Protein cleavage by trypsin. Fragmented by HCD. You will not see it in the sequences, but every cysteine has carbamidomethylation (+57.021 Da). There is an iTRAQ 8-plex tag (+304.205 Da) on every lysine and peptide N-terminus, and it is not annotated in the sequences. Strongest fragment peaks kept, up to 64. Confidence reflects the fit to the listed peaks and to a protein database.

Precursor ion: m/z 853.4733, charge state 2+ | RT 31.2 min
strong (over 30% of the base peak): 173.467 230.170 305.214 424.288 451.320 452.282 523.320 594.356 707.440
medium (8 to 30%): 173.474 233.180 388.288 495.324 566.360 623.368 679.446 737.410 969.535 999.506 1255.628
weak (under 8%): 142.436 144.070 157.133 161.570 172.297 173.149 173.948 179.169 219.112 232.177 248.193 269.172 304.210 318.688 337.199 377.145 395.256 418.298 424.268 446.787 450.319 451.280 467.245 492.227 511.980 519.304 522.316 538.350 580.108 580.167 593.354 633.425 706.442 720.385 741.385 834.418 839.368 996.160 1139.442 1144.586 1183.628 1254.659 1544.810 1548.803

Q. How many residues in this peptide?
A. 10 residues long.

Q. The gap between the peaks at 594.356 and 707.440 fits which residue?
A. Spacing 113.084 -> leucine or isoleucine (L/I), residue mass 113.084.

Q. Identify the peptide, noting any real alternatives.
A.
* FAAIFDNGDK, secure

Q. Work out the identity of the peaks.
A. 451.320 is y1, 623.368 is y3, 737.410 is y4, 999.506 is y6, 1183.628 is y8, 1254.659 is y9, 452.282 is b1, 523.320 is b2, 594.356 is b3, 707.440 is b4, 969.535 is b6, 1255.628 is b9, 720.385 is y4-17, 424.288 is a1, 495.324 is a2, 679.446 is a4, 377.145 is internal FDN, 305.214 is cleaved tag

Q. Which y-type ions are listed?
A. y1, y3, y4, y6, y8 and y9.

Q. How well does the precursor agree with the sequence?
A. The theoretical m/z is 853.4721, which gives an error of +1.4 ppm.

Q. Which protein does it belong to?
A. Glutamate--tRNA ligase, cytoplasmic (GUS1, P46655), residues 63 to 72.

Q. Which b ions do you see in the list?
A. b1, b2, b3, b4, b6 and b9.